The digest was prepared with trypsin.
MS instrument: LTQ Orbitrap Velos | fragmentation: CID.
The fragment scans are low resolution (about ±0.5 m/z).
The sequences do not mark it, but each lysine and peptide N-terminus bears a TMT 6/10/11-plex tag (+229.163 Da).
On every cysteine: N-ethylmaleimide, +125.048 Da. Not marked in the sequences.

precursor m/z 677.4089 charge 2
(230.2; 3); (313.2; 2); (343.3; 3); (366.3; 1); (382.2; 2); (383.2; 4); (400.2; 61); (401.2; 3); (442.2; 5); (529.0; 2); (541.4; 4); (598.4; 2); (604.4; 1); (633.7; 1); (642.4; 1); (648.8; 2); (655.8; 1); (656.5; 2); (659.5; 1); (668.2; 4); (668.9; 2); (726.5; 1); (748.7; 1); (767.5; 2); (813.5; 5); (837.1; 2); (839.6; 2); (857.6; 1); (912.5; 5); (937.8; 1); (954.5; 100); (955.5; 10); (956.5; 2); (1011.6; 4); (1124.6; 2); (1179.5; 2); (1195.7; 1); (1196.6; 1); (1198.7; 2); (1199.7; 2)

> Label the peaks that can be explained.
* 400.2 = y3
* 813.5 = y7
* 912.5 = y8
* 1011.6 = y9
* 343.3 = b1
* 442.2 = b2
* 541.4 = b3
* 598.4 = b4
* 726.5 = b5
* 839.6 = b6
* 954.5 = b7
* 382.2 = y3-H2O
* 383.2 = y3-NH3
* 401.2 = y3+i
* 955.5 = b7+i

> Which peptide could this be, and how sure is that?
{"LVVGQLDPQR": "99%"}

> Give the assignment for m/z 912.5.
Identity of m/z 912.5: y8 - the last 8 residues (VGQLDPQR), charge 1+.

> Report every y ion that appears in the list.
y3, y7, y8 and y9.

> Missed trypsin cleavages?
No site was missed.